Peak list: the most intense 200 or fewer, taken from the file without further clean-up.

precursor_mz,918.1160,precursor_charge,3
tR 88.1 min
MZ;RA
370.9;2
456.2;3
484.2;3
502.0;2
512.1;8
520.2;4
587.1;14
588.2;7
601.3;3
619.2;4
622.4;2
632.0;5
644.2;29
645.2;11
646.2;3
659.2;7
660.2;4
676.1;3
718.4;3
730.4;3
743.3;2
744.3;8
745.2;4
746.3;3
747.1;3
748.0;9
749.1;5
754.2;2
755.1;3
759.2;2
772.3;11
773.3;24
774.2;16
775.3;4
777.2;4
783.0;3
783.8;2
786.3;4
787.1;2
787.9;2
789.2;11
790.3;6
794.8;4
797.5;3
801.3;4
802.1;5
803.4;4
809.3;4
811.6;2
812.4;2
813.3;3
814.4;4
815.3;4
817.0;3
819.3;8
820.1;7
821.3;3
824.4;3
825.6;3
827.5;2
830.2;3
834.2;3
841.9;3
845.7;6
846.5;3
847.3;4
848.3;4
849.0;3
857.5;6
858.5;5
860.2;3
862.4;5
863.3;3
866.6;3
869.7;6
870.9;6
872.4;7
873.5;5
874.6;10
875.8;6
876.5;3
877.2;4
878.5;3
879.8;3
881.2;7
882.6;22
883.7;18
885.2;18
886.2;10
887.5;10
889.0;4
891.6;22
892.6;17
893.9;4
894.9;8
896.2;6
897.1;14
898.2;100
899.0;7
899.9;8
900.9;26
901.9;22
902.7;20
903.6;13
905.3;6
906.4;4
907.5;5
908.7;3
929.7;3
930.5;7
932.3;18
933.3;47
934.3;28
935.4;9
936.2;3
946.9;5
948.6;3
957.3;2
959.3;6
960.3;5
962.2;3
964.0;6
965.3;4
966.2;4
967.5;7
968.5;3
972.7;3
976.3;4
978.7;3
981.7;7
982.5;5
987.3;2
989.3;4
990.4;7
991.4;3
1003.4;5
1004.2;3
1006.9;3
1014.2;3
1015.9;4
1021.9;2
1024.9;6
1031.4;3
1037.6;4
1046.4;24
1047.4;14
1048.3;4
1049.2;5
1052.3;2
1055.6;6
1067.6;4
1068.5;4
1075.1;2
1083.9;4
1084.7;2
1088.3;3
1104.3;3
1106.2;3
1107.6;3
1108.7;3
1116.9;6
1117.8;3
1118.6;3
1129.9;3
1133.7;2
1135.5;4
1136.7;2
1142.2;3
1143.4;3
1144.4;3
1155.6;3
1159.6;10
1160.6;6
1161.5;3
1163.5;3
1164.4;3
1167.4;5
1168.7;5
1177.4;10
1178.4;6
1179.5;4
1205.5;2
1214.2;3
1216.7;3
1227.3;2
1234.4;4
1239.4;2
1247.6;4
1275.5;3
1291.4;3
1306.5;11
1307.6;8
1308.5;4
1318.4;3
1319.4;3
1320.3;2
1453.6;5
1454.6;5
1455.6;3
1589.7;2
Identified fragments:
520.2 b_5
587.1 y_6
588.2 y_6+i
619.2 b_6
748.0 b_7
749.1 b_7+i
773.3 y_7
819.3 b_8
872.4 y_8
882.6 y_17^2
897.1 b_18^2
932.3 b_9
1163.5 y_11
1164.4 y_11+i
1318.4 b_13
1319.4 b_13+i
1589.7 b_16
Peptide candidates: {"SADFVVEAIGDDVGTLGFSVE[+57.0215]GPSQAK": 0.25, "SADFVVEAIGDDVGTLGFSVEGPSQAK[+57.0215]": 0.05}
Too few site-determining ions to place the modification firmly.

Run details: Proteins were subjected to digestion with trypsin. The experiment used CID for fragmentation. Fragment tolerance: 0.5 m/z.